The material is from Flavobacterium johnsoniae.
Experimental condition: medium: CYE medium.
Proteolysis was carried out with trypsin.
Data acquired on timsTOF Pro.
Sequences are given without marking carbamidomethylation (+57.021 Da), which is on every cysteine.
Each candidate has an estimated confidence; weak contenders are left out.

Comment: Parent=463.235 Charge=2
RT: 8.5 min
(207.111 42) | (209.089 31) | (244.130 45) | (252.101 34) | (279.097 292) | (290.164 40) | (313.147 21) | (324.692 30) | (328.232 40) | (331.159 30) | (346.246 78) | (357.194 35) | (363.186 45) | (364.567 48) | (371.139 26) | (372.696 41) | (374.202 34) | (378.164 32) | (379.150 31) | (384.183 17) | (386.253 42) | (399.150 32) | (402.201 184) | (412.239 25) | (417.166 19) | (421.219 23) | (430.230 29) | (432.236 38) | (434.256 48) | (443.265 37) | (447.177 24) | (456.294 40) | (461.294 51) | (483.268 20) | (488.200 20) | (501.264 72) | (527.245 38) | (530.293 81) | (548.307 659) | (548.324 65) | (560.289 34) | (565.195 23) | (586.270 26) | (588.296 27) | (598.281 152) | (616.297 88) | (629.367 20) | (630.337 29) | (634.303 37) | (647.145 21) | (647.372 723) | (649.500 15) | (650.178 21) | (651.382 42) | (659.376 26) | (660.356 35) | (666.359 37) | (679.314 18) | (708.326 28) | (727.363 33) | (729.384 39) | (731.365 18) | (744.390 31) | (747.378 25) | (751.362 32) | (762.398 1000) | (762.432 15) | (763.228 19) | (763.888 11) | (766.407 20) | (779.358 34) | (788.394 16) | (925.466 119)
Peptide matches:
- YDVSDKAK, confident
Modifications: none | Chemical formula: C40H64N10O15 | Calculated monoisotopic mass: 924.4553 Da | Explained intensity: 67% | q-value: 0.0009 | Organism: Flavobacterium johnsoniae | Neutral mass: 924.455 Da | Cleavage: one end was not made by the enzyme | Order taken from the database: S4-D5
Annotation:
- 244.13: internal-DK
- 279.10: b2
- 328.23: y3-H2O
- 331.16: internal-SDK
- 346.25: y3
- 372.70: y7-H2O++
- 378.16: b3
- 402.20: internal-SDKA
- 430.23: internal-VSDK
- 443.27: y4-H2O
- 530.29: y5-H2O
- 548.31: y5
- 629.37: y6-H2O
- 630.34: y6-NH3
- 647.37: y6
- 708.33: b6
- 744.39: y7-H2O
- 751.36: a7
- 762.40: y7
- 779.36: b7
- 925.47: precursor